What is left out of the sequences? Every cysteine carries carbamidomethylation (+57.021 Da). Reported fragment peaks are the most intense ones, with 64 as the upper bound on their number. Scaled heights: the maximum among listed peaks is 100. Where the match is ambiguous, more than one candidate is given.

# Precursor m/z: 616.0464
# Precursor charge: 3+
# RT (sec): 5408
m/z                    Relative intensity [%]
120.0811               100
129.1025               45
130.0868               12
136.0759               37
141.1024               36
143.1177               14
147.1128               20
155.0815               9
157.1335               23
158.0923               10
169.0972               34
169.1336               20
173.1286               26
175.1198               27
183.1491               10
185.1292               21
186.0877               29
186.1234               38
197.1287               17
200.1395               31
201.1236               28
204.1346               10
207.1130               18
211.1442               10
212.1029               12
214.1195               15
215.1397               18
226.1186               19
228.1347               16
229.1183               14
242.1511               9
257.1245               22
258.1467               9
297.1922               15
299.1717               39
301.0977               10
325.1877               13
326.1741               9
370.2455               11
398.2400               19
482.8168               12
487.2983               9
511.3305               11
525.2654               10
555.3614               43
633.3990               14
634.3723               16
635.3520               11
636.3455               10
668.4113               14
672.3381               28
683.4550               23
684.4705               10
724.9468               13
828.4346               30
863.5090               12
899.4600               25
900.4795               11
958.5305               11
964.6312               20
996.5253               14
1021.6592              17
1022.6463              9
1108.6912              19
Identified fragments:
mz,ion
175.12,y1
555.36,y5
683.46,y6
964.63,y9
482.82,y9(2+)
1021.66,y10
1108.69,y11
668.41,y14(2+)
724.95,y15(2+)
185.13,b2
299.17,b3
398.24,b4
511.33,b5
158.09,y1-NH3
157.13,a2
370.25,a4
226.12,internal GPA
228.13,internal IGG
258.15,internal GLS
Candidates, best first:
1) LANVIGGLSGPAIKPVALR [99%]
Elemental formula: C84H148N24O22; Precursor error: -1.4 ppm; Bond coverage: 10 of 18; Observed mass: 1845.117 Da

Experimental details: The proteins were cleaved with trypsin. Recorded with HCD fragmentation (instrument: Q Exactive).